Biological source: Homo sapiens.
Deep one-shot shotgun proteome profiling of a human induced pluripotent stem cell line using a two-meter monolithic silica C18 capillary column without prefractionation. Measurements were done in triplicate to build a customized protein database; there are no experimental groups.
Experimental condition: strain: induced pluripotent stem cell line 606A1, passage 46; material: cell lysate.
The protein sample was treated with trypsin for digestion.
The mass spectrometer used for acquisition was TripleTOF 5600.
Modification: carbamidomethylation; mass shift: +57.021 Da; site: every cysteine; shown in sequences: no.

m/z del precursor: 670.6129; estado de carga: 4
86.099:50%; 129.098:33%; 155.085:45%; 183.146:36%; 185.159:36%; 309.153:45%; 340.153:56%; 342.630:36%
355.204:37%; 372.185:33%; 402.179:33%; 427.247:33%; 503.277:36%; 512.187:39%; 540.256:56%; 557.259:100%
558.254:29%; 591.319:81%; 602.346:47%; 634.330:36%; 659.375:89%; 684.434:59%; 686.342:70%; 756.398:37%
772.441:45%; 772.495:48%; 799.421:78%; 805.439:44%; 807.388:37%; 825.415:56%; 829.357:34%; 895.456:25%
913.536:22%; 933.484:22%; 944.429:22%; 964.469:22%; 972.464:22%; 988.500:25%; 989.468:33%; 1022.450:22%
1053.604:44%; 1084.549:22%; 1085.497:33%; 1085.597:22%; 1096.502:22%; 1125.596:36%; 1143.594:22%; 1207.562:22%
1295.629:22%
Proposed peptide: ESLDQIIVATPGLSSDPIALGVLQDK
Estimated confidence: low, 60%
Neutral mass: 2678.422 Da
Ions assigned: 86.099 is imm. L/I | 372.185 is y3-H2O+ | 503.277 is y4+ | 557.259 is internal PGLSSD | 602.346 is y5+ | 659.375 is y6+ | 686.342 is b6+ | 799.421 is b7+ | 805.439 is y16++